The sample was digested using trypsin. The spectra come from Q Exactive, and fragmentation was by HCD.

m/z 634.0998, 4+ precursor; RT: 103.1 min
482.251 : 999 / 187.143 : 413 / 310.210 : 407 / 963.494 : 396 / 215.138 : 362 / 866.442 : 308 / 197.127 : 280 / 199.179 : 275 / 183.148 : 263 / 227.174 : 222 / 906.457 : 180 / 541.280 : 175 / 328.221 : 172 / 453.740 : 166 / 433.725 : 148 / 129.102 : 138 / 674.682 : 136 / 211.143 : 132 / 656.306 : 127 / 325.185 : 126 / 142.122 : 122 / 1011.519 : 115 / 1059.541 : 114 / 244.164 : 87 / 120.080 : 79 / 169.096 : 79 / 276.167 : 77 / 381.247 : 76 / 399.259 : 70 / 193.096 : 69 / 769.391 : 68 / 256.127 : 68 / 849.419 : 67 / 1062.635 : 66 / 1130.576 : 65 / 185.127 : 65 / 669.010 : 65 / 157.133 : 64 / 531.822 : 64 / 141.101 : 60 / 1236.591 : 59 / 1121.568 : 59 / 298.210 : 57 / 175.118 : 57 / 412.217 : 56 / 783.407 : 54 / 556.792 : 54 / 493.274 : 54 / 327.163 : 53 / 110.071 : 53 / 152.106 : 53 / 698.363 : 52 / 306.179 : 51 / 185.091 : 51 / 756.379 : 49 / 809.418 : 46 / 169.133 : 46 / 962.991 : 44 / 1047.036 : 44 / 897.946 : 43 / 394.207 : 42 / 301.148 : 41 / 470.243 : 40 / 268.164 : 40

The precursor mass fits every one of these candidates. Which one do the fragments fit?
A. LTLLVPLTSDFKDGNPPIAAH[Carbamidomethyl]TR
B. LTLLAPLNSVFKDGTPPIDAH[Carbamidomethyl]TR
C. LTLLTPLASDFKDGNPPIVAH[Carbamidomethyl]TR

B
The number of matched b and y ions is 8 for A, 21 for B and 8 for C.

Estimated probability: 90%
Peak identities:
  110.07 imm H
  120.08 imm F
  141.10 internal-AP-CO
  157.13 internal-LA-CO
  169.10 internal-AP
  175.12 y1+
  183.15 internal-PL-CO
  185.13 internal-LA
  187.14 a2+
  197.13 b2-H2O+
  199.18 internal-LL-CO
  211.14 internal-PL
  215.14 b2+
  227.17 internal-LL
  256.13 internal-GTP
  276.17 y2+
  298.21 internal-LLA
  301.15 internal-NSV
  310.21 b3-H2O+
  325.19 internal-PLN
  328.22 b3+
  399.26 internal-TLLA
  412.22 internal-PLNS
  433.73 y7++
  470.24 y3+
  482.25 y8++
  541.28 y4+
  656.31 y5+
  674.68 y18+++
  698.36 y19+++
  756.38 y13++
  769.39 y6+
  866.44 y7+
  906.46 y16++
  962.99 y17++
  963.49 y8+
  1011.52 y18++
  1047.04 y19++
  1121.57 y10+
  1236.59 y11+